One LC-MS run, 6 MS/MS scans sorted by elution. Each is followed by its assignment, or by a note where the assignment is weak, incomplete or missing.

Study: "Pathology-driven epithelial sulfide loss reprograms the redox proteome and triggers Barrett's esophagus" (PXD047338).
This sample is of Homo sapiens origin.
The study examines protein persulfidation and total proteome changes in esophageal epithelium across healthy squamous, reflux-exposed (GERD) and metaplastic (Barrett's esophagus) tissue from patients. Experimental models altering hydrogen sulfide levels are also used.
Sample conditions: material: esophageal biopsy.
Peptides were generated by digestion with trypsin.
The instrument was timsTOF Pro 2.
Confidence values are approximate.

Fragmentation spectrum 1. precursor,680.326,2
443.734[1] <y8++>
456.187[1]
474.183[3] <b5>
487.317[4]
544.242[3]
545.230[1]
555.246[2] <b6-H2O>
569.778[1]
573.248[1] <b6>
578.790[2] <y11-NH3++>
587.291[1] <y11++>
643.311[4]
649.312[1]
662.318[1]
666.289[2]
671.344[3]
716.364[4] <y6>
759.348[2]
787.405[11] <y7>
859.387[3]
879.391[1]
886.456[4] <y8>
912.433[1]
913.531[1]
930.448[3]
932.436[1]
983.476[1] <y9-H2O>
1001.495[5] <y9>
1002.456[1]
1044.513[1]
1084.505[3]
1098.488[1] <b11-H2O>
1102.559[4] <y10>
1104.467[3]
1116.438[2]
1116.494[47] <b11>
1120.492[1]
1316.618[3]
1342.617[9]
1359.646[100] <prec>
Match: DAATDVASRNDPK (high, 99%)

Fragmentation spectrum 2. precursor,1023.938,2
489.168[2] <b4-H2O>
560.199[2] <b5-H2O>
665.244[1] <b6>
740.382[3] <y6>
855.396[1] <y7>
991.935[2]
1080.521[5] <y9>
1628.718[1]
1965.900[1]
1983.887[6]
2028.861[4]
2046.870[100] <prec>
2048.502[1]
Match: [Acetyl]-M[Oxidation]ETSASSSQPQDNSQVHR (low, 60%); alternatively anything else (low, 40%)

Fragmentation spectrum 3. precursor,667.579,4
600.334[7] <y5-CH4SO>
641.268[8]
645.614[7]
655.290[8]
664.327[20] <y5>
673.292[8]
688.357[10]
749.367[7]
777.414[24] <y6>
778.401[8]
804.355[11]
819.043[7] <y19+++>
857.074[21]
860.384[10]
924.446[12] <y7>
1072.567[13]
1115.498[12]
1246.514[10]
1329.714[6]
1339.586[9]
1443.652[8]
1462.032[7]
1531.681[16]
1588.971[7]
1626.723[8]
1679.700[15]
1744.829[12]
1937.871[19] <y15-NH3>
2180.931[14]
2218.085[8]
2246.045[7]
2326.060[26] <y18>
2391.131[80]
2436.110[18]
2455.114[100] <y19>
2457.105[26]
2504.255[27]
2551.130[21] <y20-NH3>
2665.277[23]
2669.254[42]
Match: VIETNRENDKQETWM[Oxidation]LM[Oxidation]ELQK (fairly high, 90%)

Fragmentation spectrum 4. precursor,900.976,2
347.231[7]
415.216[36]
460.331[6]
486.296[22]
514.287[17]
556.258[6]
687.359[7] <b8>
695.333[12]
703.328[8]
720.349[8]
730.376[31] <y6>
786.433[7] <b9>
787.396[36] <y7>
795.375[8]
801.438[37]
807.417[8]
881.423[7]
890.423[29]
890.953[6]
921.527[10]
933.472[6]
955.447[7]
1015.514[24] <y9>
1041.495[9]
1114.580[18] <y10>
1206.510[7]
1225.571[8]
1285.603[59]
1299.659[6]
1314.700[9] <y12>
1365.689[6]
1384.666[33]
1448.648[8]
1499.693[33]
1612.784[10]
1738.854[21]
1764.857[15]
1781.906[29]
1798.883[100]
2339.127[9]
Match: SAAGLSSLVDLGPPLM[Oxidation]EK (fairly high, 90%)

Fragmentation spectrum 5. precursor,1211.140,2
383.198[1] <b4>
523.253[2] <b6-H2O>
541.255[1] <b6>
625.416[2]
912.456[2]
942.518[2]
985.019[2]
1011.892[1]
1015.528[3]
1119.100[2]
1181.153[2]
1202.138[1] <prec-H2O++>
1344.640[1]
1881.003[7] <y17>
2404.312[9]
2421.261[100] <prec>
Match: EGPVASPPFM[Oxidation]DLEQAVLPAVIPK (low, 60%); alternatively anything else (low, 40%)

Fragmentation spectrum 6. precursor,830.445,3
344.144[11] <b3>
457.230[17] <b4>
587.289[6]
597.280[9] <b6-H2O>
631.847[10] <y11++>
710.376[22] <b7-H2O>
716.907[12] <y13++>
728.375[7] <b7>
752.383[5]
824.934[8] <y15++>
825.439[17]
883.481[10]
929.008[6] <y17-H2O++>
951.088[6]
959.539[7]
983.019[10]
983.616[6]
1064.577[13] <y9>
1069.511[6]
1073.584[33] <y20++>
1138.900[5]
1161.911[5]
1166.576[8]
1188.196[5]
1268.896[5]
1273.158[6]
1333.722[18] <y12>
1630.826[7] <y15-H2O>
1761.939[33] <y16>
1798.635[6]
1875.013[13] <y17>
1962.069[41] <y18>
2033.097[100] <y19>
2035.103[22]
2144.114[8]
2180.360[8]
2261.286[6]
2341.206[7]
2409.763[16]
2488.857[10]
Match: DDLIASILSEVAPTPLDELRGHK (fairly high, 90%)